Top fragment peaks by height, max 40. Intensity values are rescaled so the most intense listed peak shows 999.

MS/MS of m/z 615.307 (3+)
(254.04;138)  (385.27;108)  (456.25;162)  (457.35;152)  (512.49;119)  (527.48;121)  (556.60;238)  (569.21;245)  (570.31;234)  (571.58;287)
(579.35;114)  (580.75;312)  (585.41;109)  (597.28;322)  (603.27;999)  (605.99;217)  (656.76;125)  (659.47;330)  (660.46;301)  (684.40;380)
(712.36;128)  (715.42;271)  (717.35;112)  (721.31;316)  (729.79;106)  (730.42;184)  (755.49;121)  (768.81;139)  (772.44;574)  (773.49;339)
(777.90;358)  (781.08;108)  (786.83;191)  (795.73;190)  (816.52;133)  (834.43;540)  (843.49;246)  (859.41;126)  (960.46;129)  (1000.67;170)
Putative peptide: ASLIEAVAETSDELMEK[Label:13C(6)15N(2)] (secure, 99%)
Modified residues: a heavy SILAC label on K17
Chemical formula: C71[13C]6H130N16[15N]2O31S
Monoisotopic mass: 1842.9012 Da
Intensity explained: 34%
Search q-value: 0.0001
Species: Staphylococcus aureus
Precursor neutral mass: 1842.899 Da
Identified fragments: 772.44 -> y6+; 684.40 -> b7+; 773.49 -> y6+ isotope; 580.75 -> y10++; 715.42 -> b14++; 843.49 -> y15++; 786.83 -> y14++; 730.42 -> y13++; 960.46 -> y8+; 859.41 -> y7+; 755.49 -> b8+; 585.41 -> b6+; 385.27 -> b4+; 781.08 -> b15++

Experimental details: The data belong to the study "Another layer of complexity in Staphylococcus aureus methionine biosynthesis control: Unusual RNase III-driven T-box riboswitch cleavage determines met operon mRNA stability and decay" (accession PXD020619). Species of origin: Staphylococcus aureus subsp. aureus str. Newman. The peptides come from proteins digested with trypsin. Fragmentation method: CID. Fragments were measured at unit resolution, so match them within 0.5 m/z.